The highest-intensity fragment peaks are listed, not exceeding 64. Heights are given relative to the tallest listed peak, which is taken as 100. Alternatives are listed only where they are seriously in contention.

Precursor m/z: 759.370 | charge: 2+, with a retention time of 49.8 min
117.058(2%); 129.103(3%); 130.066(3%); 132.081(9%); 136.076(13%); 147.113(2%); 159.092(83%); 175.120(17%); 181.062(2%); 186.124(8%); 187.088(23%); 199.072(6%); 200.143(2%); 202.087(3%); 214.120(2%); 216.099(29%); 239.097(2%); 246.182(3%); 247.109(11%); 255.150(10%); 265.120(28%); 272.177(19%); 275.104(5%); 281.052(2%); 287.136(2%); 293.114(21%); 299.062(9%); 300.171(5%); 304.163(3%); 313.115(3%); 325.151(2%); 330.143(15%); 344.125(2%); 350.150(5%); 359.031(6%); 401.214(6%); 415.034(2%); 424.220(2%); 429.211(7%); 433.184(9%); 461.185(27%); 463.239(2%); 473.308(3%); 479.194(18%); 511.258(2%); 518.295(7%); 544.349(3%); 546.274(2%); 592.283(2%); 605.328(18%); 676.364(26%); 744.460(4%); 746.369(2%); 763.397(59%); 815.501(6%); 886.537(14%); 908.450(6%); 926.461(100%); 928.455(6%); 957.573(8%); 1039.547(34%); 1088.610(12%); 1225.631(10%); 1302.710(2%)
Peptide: EYWIYSASTLER
Reliability: 99%
Alternatives: nothing close
Monoisotopic mass: 1516.7198 Da
Intensity explained: 67%
Protein: 72 kDa type IV collagenase (MMP2, P08253)
Location: 539-550
Protein's organism: Homo sapiens
Interpreted peaks:
117.058(2%) [unassigned]; 129.103(3%) [unassigned]; 130.066(3%) [unassigned]; 132.081(9%) [unassigned]; 136.076(13%) [Y immonium]; 147.113(2%) [unassigned]; 159.092(83%) [W immonium]; 175.120(17%) [y1]; 181.062(2%) [unassigned]; 186.124(8%) [unassigned]; 187.088(23%) [unassigned]; 199.072(6%) [unassigned]; 200.143(2%) [unassigned]; 202.087(3%) [unassigned]; 214.120(2%) [unassigned]; 216.099(29%) [unassigned]; 239.097(2%) [unassigned]; 246.182(3%) [unassigned]; 247.109(11%) [unassigned]; 255.150(10%) [unassigned]; 265.120(28%) [a2]; 272.177(19%) [int WI-CO]; 275.104(5%) [b2-H2O]; 281.052(2%) [unassigned]; 287.136(2%) [y2-NH3]; 293.114(21%) [b2]; 299.062(9%) [unassigned]; 300.171(5%) [int WI]; 304.163(3%) [y2]; 313.115(3%) [unassigned]; 325.151(2%) [unassigned]; 330.143(15%) [unassigned]; 344.125(2%) [unassigned]; 350.150(5%) [int YW]; 359.031(6%) [unassigned]; 401.214(6%) [unassigned]; 415.034(2%) [unassigned]; 424.220(2%) [unassigned]; 429.211(7%) [unassigned]; 433.184(9%) [unassigned]; 461.185(27%) [b3-H2O]; 463.239(2%) [int YWI]; 473.308(3%) [unassigned]; 479.194(18%) [b3]; 511.258(2%) [unassigned]; 518.295(7%) [y4]; 544.349(3%) [unassigned]; 546.274(2%) [unassigned]; 592.283(2%) [b4]; 605.328(18%) [y5]; 676.364(26%) [y6]; 744.460(4%) [unassigned]; 746.369(2%) [y7-NH3]; 763.397(59%) [y7]; 815.501(6%) [unassigned]; 886.537(14%) [unassigned]; 908.450(6%) [y8-H2O]; 926.461(100%) [y8]; 928.455(6%) [unassigned]; 957.573(8%) [unassigned]; 1039.547(34%) [y9]; 1088.610(12%) [unassigned]; 1225.631(10%) [y10]; 1302.710(2%) [unassigned]

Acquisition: Sampled organism(s): Homo sapiens. Tandem mass spectra were obtained by HCD.